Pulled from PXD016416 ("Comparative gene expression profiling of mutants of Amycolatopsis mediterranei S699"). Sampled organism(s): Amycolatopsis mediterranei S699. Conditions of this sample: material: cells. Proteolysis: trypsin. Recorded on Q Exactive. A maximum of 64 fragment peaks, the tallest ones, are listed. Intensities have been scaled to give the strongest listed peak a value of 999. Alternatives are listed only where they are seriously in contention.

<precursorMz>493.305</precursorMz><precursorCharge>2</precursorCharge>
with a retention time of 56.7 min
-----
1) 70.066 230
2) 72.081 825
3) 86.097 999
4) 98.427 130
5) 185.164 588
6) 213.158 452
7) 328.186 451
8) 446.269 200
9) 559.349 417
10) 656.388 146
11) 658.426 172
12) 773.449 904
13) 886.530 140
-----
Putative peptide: VLDVLASLR
ID confidence: confident, 99%
Alternatives: -
Mods: none
Chemical formula: C44H80N12O13
Calculated mass: 984.5968 Da
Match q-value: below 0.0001
Protein match: ESX secretion-associated protein EspG (RAM_47815, A0A9R0UKD2)
Observed mass: 984.595 Da
Marked peaks: 72.081 is imm(V); 86.097 is imm(L/I); 185.164 is a2; 213.158 is b2; 328.186 is b3; 446.269 is y4; 559.349 is y5; 658.426 is y6; 773.449 is y7; 886.530 is y8